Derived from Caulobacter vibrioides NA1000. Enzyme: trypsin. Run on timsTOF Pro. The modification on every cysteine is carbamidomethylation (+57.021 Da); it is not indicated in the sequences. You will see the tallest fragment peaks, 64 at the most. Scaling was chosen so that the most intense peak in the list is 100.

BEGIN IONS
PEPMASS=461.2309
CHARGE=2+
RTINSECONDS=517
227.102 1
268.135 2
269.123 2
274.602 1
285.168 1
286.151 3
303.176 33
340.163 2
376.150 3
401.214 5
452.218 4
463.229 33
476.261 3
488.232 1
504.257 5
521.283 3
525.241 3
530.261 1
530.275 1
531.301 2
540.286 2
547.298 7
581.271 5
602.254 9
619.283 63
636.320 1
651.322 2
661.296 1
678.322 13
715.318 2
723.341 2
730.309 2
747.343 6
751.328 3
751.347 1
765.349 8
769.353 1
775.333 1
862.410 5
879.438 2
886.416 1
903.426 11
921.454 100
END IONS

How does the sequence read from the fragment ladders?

Precursor m/z 461.2309, charge 2+, neutral mass 920.447 Da.

y series, read from the C-terminus, beginning at water plus a proton (19.018):
y2 303.176: +284.158 = a gap that could be Q + R
y4 581.271: +278.095 = a gap that could be D + Y, or F + M, or M + M(+15.99)
y5 678.322: +97.051 = P
y6 765.349: +87.027 = S
MH+ - last y ion: 156.11 = R

b ions: N-terminus first, starting mass one proton (1.007):
b ion 504.257: +503.250 = a gap of unknown composition
b ion 619.283: +115.026 = D
b ion 747.343: +128.060 = Q
Remaining mass between the last b ion and MH+ - H2O: 156.10 = R

From b 504.257, y 581.271 and the neutral mass: 163.07 = Y

Assigned peptide RSPYDQR, theoretical mass 920.446 Da.

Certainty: 99%
Ions assigned:
285.168: y2-H2O
286.151: y2-NH3
303.176: y2
376.150: internal PYD
476.261: a4
504.257: b4
581.271: y4
602.254: b5-NH3
619.283: b5
661.296: y5-NH3
678.322: y5
730.309: b6-NH3
747.343: b6
765.349: y6
921.454: precursor